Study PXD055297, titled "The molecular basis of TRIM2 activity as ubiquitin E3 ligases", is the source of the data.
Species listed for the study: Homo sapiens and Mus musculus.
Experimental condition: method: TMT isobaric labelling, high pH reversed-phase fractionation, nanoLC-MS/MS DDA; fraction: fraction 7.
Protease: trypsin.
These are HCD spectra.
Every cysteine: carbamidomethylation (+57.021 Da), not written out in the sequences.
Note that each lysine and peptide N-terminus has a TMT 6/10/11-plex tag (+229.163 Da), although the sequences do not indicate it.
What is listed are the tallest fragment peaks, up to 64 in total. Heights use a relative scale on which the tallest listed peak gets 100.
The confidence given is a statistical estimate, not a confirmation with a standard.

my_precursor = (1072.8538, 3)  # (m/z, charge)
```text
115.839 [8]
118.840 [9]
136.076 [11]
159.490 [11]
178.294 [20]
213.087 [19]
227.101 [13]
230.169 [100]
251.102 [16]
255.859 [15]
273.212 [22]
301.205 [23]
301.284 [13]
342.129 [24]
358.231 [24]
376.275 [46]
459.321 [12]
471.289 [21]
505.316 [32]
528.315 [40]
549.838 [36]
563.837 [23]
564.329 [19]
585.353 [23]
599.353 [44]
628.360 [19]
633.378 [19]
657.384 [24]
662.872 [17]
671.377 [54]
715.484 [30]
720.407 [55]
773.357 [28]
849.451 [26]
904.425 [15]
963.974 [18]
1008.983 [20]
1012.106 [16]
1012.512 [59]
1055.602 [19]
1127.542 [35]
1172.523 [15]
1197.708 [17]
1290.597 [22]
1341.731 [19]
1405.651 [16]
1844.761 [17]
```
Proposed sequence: QKPENAAGSPDEEDYDYESQEK (0.99)
Chemical formula: C129[13C]12H213N30[15N]3O52; Theoretical neutral mass: 3215.5351 Da; Bond coverage: 15 of 21; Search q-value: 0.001; Species: Mus musculus; Precursor neutral mass: 3215.540 Da; Termini: one end was not made by the enzyme
Fragment matches: imm Y (136.076) | int(PD) (213.087) | int(PE) (227.101) | intact tag (230.169) | int(PDE) (342.129) | b1+ (358.231) | y1+ (376.275) | b4++ (471.289) | y2+ (505.316) | b5++ (528.315) | b6++ (563.837) | b7++ (599.353) | y3+ (633.378) | b9-NH3++ (662.872) | b9++ (671.377) | b2+ (715.484) | y4+ (720.407) | y5+ (849.451) | b14++ (963.974) | y6+ (1012.512) | y7+ (1127.542) | b7+ (1197.708) | y8+ (1290.597)